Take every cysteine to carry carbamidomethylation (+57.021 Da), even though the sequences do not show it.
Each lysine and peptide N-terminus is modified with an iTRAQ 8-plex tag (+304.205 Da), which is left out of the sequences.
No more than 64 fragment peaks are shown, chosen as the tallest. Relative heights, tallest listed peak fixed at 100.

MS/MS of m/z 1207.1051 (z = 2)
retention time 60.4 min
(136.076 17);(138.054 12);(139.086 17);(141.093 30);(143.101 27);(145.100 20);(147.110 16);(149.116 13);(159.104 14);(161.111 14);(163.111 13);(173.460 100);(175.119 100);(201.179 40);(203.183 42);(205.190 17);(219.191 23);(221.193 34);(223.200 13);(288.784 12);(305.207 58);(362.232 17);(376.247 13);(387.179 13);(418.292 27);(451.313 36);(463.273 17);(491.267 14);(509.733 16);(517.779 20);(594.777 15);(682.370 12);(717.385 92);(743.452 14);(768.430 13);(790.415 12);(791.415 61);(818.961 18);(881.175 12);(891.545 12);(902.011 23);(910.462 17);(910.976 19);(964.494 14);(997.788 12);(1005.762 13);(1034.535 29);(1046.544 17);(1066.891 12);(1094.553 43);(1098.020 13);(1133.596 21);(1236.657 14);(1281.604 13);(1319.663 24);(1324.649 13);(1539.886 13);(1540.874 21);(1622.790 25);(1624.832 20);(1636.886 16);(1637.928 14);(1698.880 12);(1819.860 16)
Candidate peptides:
#1 GTGGVDTAAVADVYDISNIDR [0.90]
Modified residues: only the fixed ones; Theoretical neutral mass: 2412.2076 Da; Explained intensity: 31%; Cleavages seen: 8 of 20; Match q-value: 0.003; Order not shown by the fragments: G3-D6, T7-A9, A11-D12, V13-D15, I16-D20
Assignments:
y1: 175.119
y6: 717.385
b6: 791.415
y9: 1094.553
b9: 1034.535
y15: 1622.790
b12: 1319.663
b10: 1133.596
b2: 463.273
imm Y: 136.076
b1: 362.232
y17-NH3: 1819.860

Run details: Biological source: Sus scrofa domesticus. Experimental condition: run type: fraction series; strain: Duroc x Landrace x Large White crossbred; material: longissimus dorsi skeletal muscle; multiplexed diets: control (1.31% lysine), lysine deficiency (0.83% lysine), lysine rescue, pooled reference; fraction: 10. The digesting enzyme was trypsin. MS/MS on Orbitrap Fusion, fragmentation by HCD.